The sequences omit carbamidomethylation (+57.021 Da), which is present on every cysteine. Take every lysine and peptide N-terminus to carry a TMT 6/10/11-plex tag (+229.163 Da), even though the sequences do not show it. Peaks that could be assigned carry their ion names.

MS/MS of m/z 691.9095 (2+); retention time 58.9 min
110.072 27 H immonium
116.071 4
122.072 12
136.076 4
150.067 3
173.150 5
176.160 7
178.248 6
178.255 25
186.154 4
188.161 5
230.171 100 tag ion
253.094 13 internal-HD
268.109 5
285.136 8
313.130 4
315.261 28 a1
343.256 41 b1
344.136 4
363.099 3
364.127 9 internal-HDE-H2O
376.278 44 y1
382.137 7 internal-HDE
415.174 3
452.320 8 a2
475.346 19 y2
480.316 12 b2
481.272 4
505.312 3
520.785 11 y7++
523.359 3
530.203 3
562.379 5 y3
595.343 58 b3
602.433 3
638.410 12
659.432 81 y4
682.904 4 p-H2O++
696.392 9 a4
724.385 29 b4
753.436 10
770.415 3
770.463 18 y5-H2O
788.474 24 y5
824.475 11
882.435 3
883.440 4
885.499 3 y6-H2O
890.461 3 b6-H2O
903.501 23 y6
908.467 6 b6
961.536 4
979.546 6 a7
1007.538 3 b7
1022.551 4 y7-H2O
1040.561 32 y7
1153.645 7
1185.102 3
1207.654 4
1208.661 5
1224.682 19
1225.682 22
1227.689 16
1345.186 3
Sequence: IHDEPSVK, 0.99
Calculated monoisotopic mass: 1381.7971 Da
Error: +5.3 ppm
Matched intensity: 72%
Cleavages seen: 7 of 7
Order not fixed by the main ion series: none

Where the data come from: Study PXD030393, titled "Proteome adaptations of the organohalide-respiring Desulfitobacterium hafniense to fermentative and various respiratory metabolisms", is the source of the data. Taxon: Desulfitobacterium hafniense DCB-2. Sample conditions: strain: DCB-2; material: cells; extract: OFF-Gel peptide fraction; fraction: 05. Protein digestion was performed with trypsin. For these measurements the instrument was Orbitrap Fusion Lumos and fragmentation was done by HCD.